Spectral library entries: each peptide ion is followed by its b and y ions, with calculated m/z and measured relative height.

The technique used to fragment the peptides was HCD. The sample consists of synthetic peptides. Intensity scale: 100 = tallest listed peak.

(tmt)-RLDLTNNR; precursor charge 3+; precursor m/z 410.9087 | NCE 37
175.119 45 y_1
193.639 18 b_1(2+)
250.181 2 b_2(2+)
289.162 7 y_2
307.695 100 b_3(2+)
364.237 5 b_4(2+)
386.271 3 b_1
403.205 21 y_3
414.761 6 b_5(2+)
471.782 15 b_6(2+)
499.355 1 b_2
504.252 31 y_4
528.804 6 b_7(2+)
614.382 4 b_3
617.337 31 y_5
732.363 6 y_6
845.448 5 y_7
942.557 1 b_6

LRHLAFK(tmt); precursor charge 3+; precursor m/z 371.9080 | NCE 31
204.129 15 b_3(2+)
260.671 16 b_4(2+)
262.176 3 y_2(2+)
270.192 24 b_2
296.190 8 b_5(2+)
376.276 76 y_1
407.251 100 b_3
500.816 4 y_6(2+)
520.335 16 b_4
523.344 84 y_2
591.373 15 b_5
594.381 40 y_3
707.465 3 y_4

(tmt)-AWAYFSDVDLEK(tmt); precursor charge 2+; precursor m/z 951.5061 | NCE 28
301.207 75 b_1
376.276 70 y_1
487.287 58 b_2
505.318 20 y_2
558.324 65 b_3
618.402 100 y_3
721.387 38 b_4
733.429 21 y_4
801.406 3 y_11(2+)
832.498 38 y_5
868.456 23 b_5
947.525 11 y_6
955.488 8 b_6
1034.557 20 y_7
1070.514 24 b_7
1181.625 17 y_8
1284.610 20 b_9
1344.688 14 y_9
1397.694 3 b_10
1415.726 10 y_10
1526.736 5 b_11
1601.805 4 y_11

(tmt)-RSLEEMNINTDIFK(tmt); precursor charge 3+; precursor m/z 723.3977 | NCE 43
193.639 2 b_1(2+)
237.155 4 b_2(2+)
293.697 3 b_3(2+)
358.219 22 b_4(2+)
376.276 100 y_1
386.271 14 b_1
422.740 61 b_5(2+)
488.260 24 b_6(2+)
523.344 76 y_2
545.282 69 b_7(2+)
586.387 4 b_3
601.824 6 b_8(2+)
636.428 26 y_3
658.845 6 b_9(2+)
715.430 11 b_4
751.455 13 y_4
766.882 3 b_11(2+)
844.473 21 b_5
852.503 9 y_5
966.546 5 y_6
975.513 6 b_6
1089.556 22 b_7

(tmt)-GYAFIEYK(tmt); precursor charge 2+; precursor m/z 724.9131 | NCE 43
287.192 45 b_1
376.276 37 y_1
450.255 62 b_2
521.292 79 b_3
539.339 43 y_2
668.361 100 b_4
781.445 38 b_5
910.487 26 b_6
928.534 8 y_5
999.571 5 y_6
1073.551 5 b_7
1162.635 3 y_7

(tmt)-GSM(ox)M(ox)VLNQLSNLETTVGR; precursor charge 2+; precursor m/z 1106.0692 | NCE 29
175.119 33 y_1
232.140 67 y_2
533.304 100 y_5
775.431 33 y_7
976.506 67 y_9
1089.590 67 y_10
1217.648 33 y_11
1331.691 100 y_12
1444.775 100 y_13

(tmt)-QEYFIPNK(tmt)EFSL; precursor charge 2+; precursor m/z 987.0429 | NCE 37
358.229 47 b_1
487.271 61 b_2
532.303 1 y_7(2+)
650.335 65 b_3
739.924 10 b_8(2+)
797.403 100 b_4
804.445 27 b_9(2+)
852.503 10 y_5
877.980 9 b_10(2+)
910.487 62 b_5
921.496 7 b_11(2+)
966.546 6 y_6
1007.540 1 b_6
1063.599 91 y_7
1121.583 3 b_7
1176.683 8 y_8
1323.751 4 y_9
1486.814 2 y_10
1615.857 1 y_11

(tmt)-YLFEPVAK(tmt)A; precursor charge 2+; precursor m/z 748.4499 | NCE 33
357.739 1 y_5(2+)
393.234 57 b_1
447.313 17 y_2
506.318 50 b_2
518.350 19 y_3
617.418 4 y_4
653.386 32 b_3
703.926 40 b_8(2+)
714.471 100 y_5
782.429 78 b_4
843.514 23 y_6
879.481 3 b_5
978.550 7 b_6
990.582 26 y_7
1049.587 6 b_7
1103.666 22 y_8

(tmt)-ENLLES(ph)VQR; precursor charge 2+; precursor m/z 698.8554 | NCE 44
175.119 100 y_1
303.178 10 y_2
359.213 39 b_1
402.246 17 y_3
473.256 72 b_2
586.340 82 b_3
699.424 42 b_4
828.466 10 b_5

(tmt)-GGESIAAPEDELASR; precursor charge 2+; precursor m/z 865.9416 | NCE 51
175.119 55 y_1
262.151 12 y_2
287.192 22 b_1
333.188 10 y_3
344.213 22 b_2
446.272 25 y_4
473.256 67 b_3
560.288 100 b_4
575.315 27 y_5
673.372 48 b_5
690.342 5 y_6
744.409 38 b_6
815.446 11 b_7
916.437 3 y_8
987.474 1 y_9
1058.511 2 y_10

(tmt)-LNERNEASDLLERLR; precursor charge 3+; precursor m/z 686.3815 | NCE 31
175.119 27 y_1
222.656 12 y_3(2+)
288.203 9 y_2
343.254 7 b_1
343.719 4 y_5(2+)
371.724 12 b_4(2+)
400.261 59 y_6(2+)
428.746 7 b_5(2+)
444.304 9 y_3
457.297 4 b_2
457.775 2 y_7(2+)
493.267 20 b_6(2+)
501.291 2 y_8(2+)
528.785 4 b_7(2+)
536.809 12 y_9(2+)
572.301 5 b_8(2+)
586.340 11 b_3
601.330 2 y_10(2+)
629.815 100 b_9(2+)
658.352 5 y_11(2+)
736.402 12 y_12(2+)
742.899 5 b_11(2+)
799.515 18 y_6
807.420 12 b_12(2+)
857.945 2 y_14(2+)
885.471 7 b_13(2+)
942.013 14 b_14(2+)
985.526 4 b_6
1072.611 2 y_9
1258.623 5 b_9